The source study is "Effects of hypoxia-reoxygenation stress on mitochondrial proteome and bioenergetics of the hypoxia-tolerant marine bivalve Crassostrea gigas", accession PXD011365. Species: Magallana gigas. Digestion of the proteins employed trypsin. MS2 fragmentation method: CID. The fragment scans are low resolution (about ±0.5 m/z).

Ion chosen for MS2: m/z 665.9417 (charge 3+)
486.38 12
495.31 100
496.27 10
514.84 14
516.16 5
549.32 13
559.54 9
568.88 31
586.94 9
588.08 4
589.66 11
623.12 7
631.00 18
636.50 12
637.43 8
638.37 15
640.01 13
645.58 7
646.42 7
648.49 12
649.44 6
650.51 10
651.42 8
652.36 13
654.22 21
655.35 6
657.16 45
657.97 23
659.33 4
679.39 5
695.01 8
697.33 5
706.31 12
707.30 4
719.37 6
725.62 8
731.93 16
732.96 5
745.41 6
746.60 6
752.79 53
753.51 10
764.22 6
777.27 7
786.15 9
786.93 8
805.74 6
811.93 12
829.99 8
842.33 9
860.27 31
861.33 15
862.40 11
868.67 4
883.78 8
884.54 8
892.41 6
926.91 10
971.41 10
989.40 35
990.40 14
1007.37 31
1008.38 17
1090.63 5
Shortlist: {"EMLC(cam)YYFPDASNNDEK": "99%"}
Mods: carbamidomethylation on C4 | Chemical formula: C86H122N20O31S2 | Mass error: +0.3 ppm | Neutral mass: 1994.803 Da | Residues the ladder does not order: E1-L3, S11-K16
Peaks accounted for:
  706.31 y6
  777.27 y7
  892.41 y8
  989.40 y9
  495.31 y9 2+
  568.88 y10 2+
  650.51 y11 2+
  731.93 y12 2+
  811.93 y13 2+
  697.33 b5
  860.27 b6
  1007.37 b7
  516.16 b4-H2O
  842.33 b6-H2O
  707.30 y6 iso1
  861.33 b6 iso1
  990.40 y9 iso1
  1008.38 b7 iso1